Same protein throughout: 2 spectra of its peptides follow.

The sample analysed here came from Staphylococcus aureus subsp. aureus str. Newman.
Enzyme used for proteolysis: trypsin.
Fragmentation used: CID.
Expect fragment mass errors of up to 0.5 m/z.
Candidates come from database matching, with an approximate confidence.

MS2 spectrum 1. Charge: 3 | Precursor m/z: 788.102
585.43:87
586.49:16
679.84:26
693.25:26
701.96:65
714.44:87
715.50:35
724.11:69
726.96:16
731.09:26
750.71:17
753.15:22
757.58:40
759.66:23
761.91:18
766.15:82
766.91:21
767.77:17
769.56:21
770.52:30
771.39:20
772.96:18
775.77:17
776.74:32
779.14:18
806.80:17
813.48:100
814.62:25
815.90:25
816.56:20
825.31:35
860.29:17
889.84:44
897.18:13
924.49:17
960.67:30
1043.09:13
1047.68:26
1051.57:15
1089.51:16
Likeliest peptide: VDSTLQSLKTELSFVEPLISR (prob. 99%)
Fragment matches: 585.43 y(5), 586.49 y(5) M+1, 701.96 b(13) 2+, 714.44 y(6), 715.50 y(6) M+1, 775.77 b(14) 2+, 813.48 y(7), 814.62 y(7) M+1, 825.31 b(15) 2+, 860.29 y(15) 2+, 889.84 b(16) 2+, 960.67 y(8), 1047.68 y(9), 1051.57 b(19) 2+

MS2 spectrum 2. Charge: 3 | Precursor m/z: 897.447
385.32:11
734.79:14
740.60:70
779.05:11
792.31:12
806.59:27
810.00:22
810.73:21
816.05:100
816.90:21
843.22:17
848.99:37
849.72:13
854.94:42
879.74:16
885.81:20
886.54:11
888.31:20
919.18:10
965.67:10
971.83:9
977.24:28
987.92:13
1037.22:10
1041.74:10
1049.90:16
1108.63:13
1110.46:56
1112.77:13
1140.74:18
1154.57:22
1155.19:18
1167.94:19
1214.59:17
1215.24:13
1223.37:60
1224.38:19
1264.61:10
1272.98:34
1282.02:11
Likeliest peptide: NEIDHEVRDVNEQFSERPIHVK (prob. 99%)
Fragment matches: 740.60 y(18) 3+, 779.05 y(19) 3+, 792.31 y(13) 2+, 816.05 b(20) 3+, 848.99 b(21) 3+, 849.72 y(14) 2+, 965.67 y(8), 971.83 b(16) 2+, 977.24 y(16) 2+, 1041.74 y(17) 2+, 1049.90 b(17) 2+, 1108.63 b(9), 1110.46 y(18) 2+, 1112.77 y(9), 1154.57 b(19) 2+, 1167.94 y(19) 2+, 1223.37 b(20) 2+, 1272.98 b(21) 2+

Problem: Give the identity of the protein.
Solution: Septation ring formation regulator EzrA (ezrA, A6QHQ1).

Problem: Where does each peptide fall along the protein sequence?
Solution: VDSTLQSLKTELSFVEPLISR (254-274), NEIDHEVRDVNEQFSERPIHVK (451-472).

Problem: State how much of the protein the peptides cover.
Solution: Coverage = 43/564 residues = 8%.